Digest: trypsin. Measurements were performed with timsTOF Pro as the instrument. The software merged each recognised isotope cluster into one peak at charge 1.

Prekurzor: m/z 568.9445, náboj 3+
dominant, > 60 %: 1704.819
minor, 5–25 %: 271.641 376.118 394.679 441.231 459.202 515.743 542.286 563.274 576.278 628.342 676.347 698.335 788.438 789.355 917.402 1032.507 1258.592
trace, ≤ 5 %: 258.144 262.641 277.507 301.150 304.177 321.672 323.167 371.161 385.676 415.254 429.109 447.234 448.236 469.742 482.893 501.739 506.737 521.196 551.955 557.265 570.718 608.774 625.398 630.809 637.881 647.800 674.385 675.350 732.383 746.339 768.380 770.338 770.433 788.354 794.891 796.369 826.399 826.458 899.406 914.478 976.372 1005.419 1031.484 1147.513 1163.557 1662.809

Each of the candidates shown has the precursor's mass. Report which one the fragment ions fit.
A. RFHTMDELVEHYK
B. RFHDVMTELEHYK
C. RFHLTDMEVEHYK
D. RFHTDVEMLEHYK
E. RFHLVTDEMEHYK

Select A (RFHTMDELVEHYK). Matched ions (b and y): 17 for A, 6 for B, 8 for C, 9 for D and 6 for E.

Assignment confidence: 99%
Peaks accounted for:
262.641  b4-18(2+)
271.641  b4(2+)
304.177  b2
376.118  int MDE
385.676  b6-18(2+)
394.679  b6(2+)
441.231  b3
447.234  y3
459.202  b7(2+)
506.737  b8-18(2+)
515.743  b8(2+)
542.286  b4
563.274  prec-17(3+)
576.278  y4
675.350  y5
698.335  b11(2+)
770.338  b6-18
770.433  y6-18
788.354  b6
788.438  y6
917.402  b7
1032.507  y8
1163.557  y9
1258.592  b10
1704.819  prec